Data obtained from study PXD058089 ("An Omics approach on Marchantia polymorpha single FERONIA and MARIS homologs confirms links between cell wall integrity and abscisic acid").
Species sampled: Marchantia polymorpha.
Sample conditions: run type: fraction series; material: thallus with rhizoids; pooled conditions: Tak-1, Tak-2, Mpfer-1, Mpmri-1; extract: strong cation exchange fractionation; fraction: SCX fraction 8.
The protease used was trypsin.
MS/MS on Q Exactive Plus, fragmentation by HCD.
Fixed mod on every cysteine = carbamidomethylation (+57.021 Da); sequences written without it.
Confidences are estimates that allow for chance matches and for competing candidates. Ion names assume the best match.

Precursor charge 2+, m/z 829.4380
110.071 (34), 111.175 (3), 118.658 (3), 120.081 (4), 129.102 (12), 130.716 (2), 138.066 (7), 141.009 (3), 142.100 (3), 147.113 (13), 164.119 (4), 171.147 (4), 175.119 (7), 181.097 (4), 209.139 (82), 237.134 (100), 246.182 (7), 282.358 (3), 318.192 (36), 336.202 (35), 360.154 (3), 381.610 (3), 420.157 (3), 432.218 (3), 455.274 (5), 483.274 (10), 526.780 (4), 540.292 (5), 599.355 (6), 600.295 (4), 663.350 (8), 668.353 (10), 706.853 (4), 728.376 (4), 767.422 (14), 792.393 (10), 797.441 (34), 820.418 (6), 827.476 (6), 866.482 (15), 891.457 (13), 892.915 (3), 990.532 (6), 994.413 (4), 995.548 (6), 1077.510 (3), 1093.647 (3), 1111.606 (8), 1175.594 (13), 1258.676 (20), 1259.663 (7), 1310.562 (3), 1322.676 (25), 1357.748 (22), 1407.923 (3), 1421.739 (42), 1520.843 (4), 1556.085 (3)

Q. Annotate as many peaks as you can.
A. imm H = 110.071; imm F = 120.081; y1-H2O = 129.102; y1 = 147.113; a2 = 209.139; b2 = 237.134; y2 = 246.182; b3-H2O = 318.192; b3 = 336.202; a4 = 455.274; b4 = 483.274; b10 2+ = 526.780; b5 = 540.292; y6-CH4SO = 599.355; b11 2+ = 600.295; y6 = 663.350; b6 = 668.353; b13 2+ = 706.853; b7 = 767.422; y7 = 792.393; precursor-CH4SO 2+ = 797.441; b8 = 866.482; y8 = 891.457; y9 = 990.532; b9 = 995.548; y11-CH4SO = 1111.606; y11 = 1175.594; y12-CH4SO = 1258.676; y12 = 1322.676; y13-CH4SO = 1357.748; y13 = 1421.739

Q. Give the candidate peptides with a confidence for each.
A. HVVFGQVVEGM(ox)NVVK
How sure: 99%